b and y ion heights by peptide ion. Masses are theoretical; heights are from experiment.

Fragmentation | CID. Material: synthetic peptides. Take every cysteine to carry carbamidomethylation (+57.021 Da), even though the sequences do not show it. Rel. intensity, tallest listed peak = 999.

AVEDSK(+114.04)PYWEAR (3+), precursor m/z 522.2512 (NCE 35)
171.113;90 (b2)
246.156;30 (y2)
281.143;20 (y4++)
300.155;20 (b3)
362.674;20 (y5++)
372.680;30 (b6++)
375.199;70 (y3)
411.201;420 (y6++)
415.182;30 (b4)
421.206;10 (b7++)
502.214;130 (b5)
532.270;50 (y7++)
561.278;110 (y4)
575.786;110 (y8++)
595.777;40 (b9++)
633.299;200 (y9++)
660.299;20 (b10++)
697.820;999 (y10++)
724.341;30 (y5)
744.352;90 (b6)
747.355;30 (y11++)
821.394;120 (y6)
1004.468;10 (b8)

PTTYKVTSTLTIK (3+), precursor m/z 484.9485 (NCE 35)
147.113;20 (y1)
181.126;20 (y3++)
199.108;90 (b2)
260.197;20 (y2)
296.160;10 (b5++)
300.155;20 (b3)
331.708;60 (y6++)
345.695;160 (b6++)
361.245;40 (y3)
382.232;50 (y7++)
396.219;50 (b7++)
431.766;70 (y8++)
439.735;40 (b8++)
463.219;160 (b4)
474.329;80 (y4)
495.813;80 (y9++)
546.800;20 (b10++)
575.376;130 (y5)
577.345;140 (y10++)
591.314;180 (b5)
597.324;240 (b11++)
627.869;999 (y11++)
653.866;70 (b12++)
662.408;280 (y6)
678.393;430 (y12++)
690.382;90 (b6)
763.456;360 (y7)
791.430;10 (b7)
862.524;100 (y8)
990.619;20 (y9)

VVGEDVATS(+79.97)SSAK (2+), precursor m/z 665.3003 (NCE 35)
199.144;30 (b2)
385.208;30 (b4)
392.214;20 (y4)
500.235;50 (b5)
537.721;30 (y10++)
559.212;50 (y5)
566.232;70 (y11++)
599.304;80 (b6)
615.766;999 (y12++)
670.341;10 (b7)
731.297;130 (y7)
771.388;10 (b8)
830.366;40 (y8)
945.392;60 (y9)
1131.457;180 (y11)

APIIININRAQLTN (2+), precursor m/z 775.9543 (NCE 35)
234.108;60 (y2)
282.181;70 (b3)
347.193;210 (y3)
395.265;130 (b4)
408.720;20 (y7++)
475.251;120 (y4)
503.314;40 (b9++)
508.349;150 (b5)
522.283;20 (y9++)
538.832;20 (b10++)
546.288;160 (y5)
578.825;20 (y10++)
602.862;609 (b11++)
622.392;160 (b6)
635.367;40 (y11++)
659.404;999 (b12++)
691.909;80 (y12++)
702.389;280 (y6)
709.928;759 (b13++)
735.476;270 (b7)
740.436;110 (y13++)
816.432;460 (y7)
849.519;50 (b8)
929.516;150 (y8)
1005.620;340 (b9)
1043.559;360 (y9)
1076.657;470 (b10)
1156.643;290 (y10)
1204.716;899 (b11)
1269.727;110 (y11)
1317.800;609 (b12)
1382.811;20 (y12)
1418.848;30 (b13)

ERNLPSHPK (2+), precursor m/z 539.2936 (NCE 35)
244.166;360 (y2)
286.151;20 (b2)
381.224;10 (y3)
400.194;20 (b3)
417.714;110 (b7++)
466.241;100 (b8++)
468.257;20 (y4)
474.772;340 (y8++)
513.278;110 (b4)
565.309;70 (y5)
610.331;30 (b5)
678.393;20 (y6)
697.363;60 (b6)
792.436;50 (y7)
834.422;999 (b7)

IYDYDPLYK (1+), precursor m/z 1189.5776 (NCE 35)
392.182;20 (b3)
423.260;10 (y3)
520.313;999 (y4)
555.245;20 (b4)
635.340;50 (y5)
670.272;70 (b5)
767.325;80 (b6)
798.403;200 (y6)
880.409;180 (b7)
913.430;80 (y7)
1043.472;300 (b8)
1076.494;20 (y8)

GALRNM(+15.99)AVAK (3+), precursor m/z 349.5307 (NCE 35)
129.066;80 (b2)
199.629;30 (b4++)
218.150;20 (y2)
242.150;10 (b3)
317.218;70 (y3)
325.171;30 (y6++)
330.168;100 (b6++)
365.687;40 (b7++)
388.255;70 (y4)
403.221;130 (y7++)
415.221;20 (b8++)
450.740;30 (b9++)
459.763;999 (y8++)
649.334;20 (y6)

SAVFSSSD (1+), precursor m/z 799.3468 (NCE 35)
258.145;100 (b3)
308.109;60 (y3)
395.141;160 (y4)
405.213;320 (b4)
492.245;400 (b5)
542.209;999 (y5)
579.277;410 (b6)
641.278;330 (y6)
666.309;460 (b7)

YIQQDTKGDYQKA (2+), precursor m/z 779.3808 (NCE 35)
277.155;86 (b2)
346.208;29 (y3)
405.213;214 (b3)
439.224;29 (b7++)
455.735;100 (y8++)
509.272;485 (y4)
525.249;57 (b9++)
533.272;128 (b4)
624.299;114 (y5)
641.307;628 (y11++)
648.299;328 (b5)
670.810;128 (b11++)
681.320;542 (y6)
697.849;228 (y12++)
734.857;314 (b12++)
749.346;257 (b6)
809.415;214 (y7)
877.441;143 (b7)
910.463;628 (y8)
934.463;86 (b8)
1025.490;442 (y9)
1049.490;999 (b9)
1153.548;342 (y10)
1212.553;214 (b10)
1281.607;157 (y11)
1340.612;714 (b11)

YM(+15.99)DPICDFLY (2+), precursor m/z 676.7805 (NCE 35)
295.165;217 (y2)
311.106;87 (b2)
426.133;109 (b3)
442.234;109 (y3)
523.186;43 (b4)
557.261;326 (y4)
636.270;369 (b5)
717.291;130 (y5)
796.300;391 (b6)
911.327;130 (b7)
927.428;65 (y7)
1042.455;43 (y8)
1058.396;717 (b8)
1171.480;999 (b9)

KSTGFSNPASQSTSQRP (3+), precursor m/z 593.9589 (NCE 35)
244.135;33 (y4++)
272.172;82 (y2)
400.230;82 (y3)
402.204;65 (y7++)
410.203;65 (b8++)
445.722;295 (b9++)
481.239;33 (y9++)
487.262;246 (y4)
489.238;164 (b10++)
521.272;147 (b5)
529.765;115 (y10++)
553.267;147 (b11++)
588.310;115 (y5)
608.304;16 (b6)
630.302;33 (y12++)
647.307;180 (b13++)
675.342;213 (y6)
690.823;49 (b14++)
703.837;16 (y13++)
722.347;147 (b7)
754.852;197 (b15++)
803.401;65 (y7)
826.387;33 (y16++)
832.903;999 (b16++)
890.433;262 (y8)
977.469;49 (b10)
1058.522;33 (y10)